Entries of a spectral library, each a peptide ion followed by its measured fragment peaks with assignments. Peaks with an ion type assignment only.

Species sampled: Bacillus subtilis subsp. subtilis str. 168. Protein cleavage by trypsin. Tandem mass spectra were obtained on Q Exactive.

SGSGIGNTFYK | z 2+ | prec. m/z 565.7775
117.07	39	a2
120.08	20	immonium F
129.10	69	y1-H2O
130.09	30	y1-NH3
136.08	35	immonium Y
145.06	60	b2
147.11	55	y1
271.10	57	b4-H2O
310.18	35	y2
457.24	18	y3
729.36	100	y6
842.43	21	y7
899.45	26	y8
ID confidence: almost certain, 99%